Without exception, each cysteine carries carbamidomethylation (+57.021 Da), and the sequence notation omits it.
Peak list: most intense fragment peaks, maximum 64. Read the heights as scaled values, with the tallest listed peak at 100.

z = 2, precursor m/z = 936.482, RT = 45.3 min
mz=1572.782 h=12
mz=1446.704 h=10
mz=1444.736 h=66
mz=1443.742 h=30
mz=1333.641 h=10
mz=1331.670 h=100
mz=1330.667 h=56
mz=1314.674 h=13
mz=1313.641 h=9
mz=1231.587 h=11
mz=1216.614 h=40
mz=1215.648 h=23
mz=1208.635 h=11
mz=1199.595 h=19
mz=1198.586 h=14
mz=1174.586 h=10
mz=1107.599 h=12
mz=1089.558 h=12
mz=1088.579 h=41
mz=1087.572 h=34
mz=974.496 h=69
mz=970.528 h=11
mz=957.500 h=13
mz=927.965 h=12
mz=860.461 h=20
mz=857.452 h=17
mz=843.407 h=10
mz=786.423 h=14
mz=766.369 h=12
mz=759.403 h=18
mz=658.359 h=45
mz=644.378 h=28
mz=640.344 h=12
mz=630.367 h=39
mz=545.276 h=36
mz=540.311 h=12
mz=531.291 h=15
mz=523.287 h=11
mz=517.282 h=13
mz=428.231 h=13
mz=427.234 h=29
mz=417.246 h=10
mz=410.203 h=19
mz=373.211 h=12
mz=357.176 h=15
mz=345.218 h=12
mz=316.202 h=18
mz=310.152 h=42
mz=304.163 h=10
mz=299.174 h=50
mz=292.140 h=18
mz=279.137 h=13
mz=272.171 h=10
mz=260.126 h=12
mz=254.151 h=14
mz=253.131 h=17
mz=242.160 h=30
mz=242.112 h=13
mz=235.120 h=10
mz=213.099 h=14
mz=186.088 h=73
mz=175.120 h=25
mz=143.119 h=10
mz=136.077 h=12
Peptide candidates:
* SVDSQFTHLAWINTPR (fairly high)
Formula: C84H126N24O25 | Calculated mass: 1870.9326 Da | Intensity explained: 9% | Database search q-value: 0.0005
Peak assignments:
y1: 175.120
y2: 272.171
y3: 373.211
y6: 786.423
y7: 857.452
y8: 970.528
y9: 1107.599
y10: 1208.635
y14²⁺: 843.407
p-NH3²⁺: 927.965

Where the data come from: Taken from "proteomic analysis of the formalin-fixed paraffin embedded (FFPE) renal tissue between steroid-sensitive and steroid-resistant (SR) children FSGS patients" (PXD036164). Species of origin: Homo sapiens. The protease used was trypsin. Spectra were acquired by HCD fragmentation; the instrument was Q Exactive HF.